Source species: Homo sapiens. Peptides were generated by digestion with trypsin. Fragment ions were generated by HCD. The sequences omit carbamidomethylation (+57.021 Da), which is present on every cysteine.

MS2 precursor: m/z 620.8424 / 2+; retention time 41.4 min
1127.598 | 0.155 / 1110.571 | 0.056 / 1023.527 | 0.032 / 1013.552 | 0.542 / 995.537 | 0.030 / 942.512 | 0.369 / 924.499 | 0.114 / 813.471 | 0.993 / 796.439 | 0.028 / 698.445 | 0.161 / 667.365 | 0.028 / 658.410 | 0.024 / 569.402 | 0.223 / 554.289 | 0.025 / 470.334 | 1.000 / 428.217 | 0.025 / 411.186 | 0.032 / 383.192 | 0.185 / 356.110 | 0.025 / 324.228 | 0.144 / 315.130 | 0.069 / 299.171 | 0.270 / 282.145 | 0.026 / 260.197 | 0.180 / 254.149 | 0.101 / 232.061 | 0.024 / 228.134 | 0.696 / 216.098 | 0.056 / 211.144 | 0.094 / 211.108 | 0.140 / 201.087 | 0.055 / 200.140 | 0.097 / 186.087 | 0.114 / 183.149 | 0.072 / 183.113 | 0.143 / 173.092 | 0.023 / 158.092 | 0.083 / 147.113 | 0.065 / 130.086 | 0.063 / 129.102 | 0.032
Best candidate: INAEN[Deamidated]EVPILK
Est. probability: 0.99
Not ruled out: none
Chemical formula: C55H93N13O19
Mass error: -0.7 ppm
Explained intensity: 90%
Source protein: Centrosomal protein of 170 kDa protein B (CEP170B, Q9Y4F5)
Location: 1476-1486
Neutral mass: 1239.670 Da
Residues the ladder does not order: P8-I9
Peak labels: 129.10 y1-H2O | 130.09 y1-NH3 | 147.11 y1 | 158.09 int NA-CO | 173.09 int AE-CO | 183.15 int PI-CO | 186.09 int NA | 200.14 a2 | 201.09 int AE | 211.11 b2-NH3 | 211.14 int PI | 228.13 b2 | 260.20 y2 | 282.15 b3-NH3 | 299.17 b3 | 315.13 int NAE | 324.23 int PIL | 411.19 b4-NH3 | 428.22 b4 | 470.33 y4 | 569.40 y5 | 698.45 y6 | 796.44 y7-NH3 | 813.47 y7 | 924.50 y8-H2O | 942.51 y8 | 995.54 y9-H2O | 1013.55 y9 | 1110.57 y10-NH3 | 1127.60 y10